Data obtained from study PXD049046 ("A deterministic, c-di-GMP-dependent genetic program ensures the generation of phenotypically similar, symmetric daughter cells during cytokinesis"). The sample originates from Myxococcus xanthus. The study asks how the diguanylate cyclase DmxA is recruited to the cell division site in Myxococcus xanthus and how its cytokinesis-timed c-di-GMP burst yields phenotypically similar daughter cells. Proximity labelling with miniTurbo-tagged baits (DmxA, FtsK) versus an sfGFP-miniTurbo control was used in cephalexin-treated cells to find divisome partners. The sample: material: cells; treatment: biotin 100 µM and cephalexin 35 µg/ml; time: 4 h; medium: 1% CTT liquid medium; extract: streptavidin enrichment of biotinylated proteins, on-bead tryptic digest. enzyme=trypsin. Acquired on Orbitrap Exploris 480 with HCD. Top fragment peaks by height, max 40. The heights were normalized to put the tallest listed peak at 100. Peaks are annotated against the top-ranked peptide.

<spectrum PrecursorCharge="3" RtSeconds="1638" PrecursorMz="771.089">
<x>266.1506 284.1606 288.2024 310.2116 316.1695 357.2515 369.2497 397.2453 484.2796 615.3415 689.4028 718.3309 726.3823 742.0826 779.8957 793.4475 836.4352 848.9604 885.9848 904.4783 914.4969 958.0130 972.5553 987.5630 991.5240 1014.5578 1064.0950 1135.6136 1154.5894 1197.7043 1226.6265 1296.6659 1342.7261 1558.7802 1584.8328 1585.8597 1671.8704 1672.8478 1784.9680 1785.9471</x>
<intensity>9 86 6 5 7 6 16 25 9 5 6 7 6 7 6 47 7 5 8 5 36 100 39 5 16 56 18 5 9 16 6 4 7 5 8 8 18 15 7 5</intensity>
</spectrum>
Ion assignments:
y20^2: 958.0130
b3: 284.1606
y21^2: 1014.5578
y16^2: 793.4475
y19^2: 914.4969
b4: 397.2453
y22^2: 1064.0950
a4: 369.2497
y12: 1197.7043
b3-H2O: 266.1506
b5: 484.2796
y18^2: 885.9848
y23^3: 742.0826
y3: 357.2515
b8: 726.3823
y7: 689.4028
PVI internal: 310.2116
y17-NH3^2: 848.9604
y10: 987.5630
b20^2: 904.4783
ID: SPVISGGQPGPHPIQGIGAGFIPK
Confidence: 90%
Alternative assignments: none found
Mods: none; Explained intensity: 71%; Protein match: Cysteine synthase (BHS09_07775, A0AAE6FX75); Observed mass: 2310.245 Da
Further peaks fit a co-eluting peptide: LMAAYGATFELTPR (2+, m/z 770.90): b3 316.1695, y9 991.5240, y10 1154.5894, y12 1296.6659